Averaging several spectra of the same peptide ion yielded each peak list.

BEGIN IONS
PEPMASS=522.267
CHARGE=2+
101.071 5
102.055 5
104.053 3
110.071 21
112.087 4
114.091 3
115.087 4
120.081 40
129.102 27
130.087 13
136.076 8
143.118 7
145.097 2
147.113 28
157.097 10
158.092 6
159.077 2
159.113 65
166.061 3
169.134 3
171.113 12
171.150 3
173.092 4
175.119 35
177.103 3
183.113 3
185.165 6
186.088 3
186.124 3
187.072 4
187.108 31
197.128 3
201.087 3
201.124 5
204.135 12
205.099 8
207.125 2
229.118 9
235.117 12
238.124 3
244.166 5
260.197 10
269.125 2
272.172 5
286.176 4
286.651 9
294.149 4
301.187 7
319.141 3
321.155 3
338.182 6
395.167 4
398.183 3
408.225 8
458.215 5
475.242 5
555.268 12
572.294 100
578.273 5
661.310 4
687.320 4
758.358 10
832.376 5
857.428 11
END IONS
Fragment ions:
175.119,y1+ +R
338.182,y2+ +Y
475.242,y3+ +H
572.294,y4+ +P
286.651,y4++
687.320,y5+ +D
758.358,y6+ +A
857.428,y7+ +V
187.108,b2+ +SV
286.176,b3+ +V
158.092,y1-NH3+
321.155,y2-NH3+
458.215,y3-NH3+
555.268,y4-NH3+
159.113,a2+
143.118,internal VA-CO
159.077,internal AD-CO
171.113,internal VA
187.072,internal AD
207.125,internal PH-CO
235.117,internal PH
398.183,internal PHY
110.071,immonium H
112.087,immonium R-NH3
136.076,immonium Y
Match: SVVADPHYR
Confidence: almost certain, 99%
Runners-up: nothing close
Molecular formula: C46H70N14O14
Calculated monoisotopic mass: 1042.5196 Da
Intensity explained: 58%
Cleavages seen: 7 of 8
Order taken from the database: S1-V2

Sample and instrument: Sample source (organism): Escherichia coli. The peptide ions were fragmented by HCD.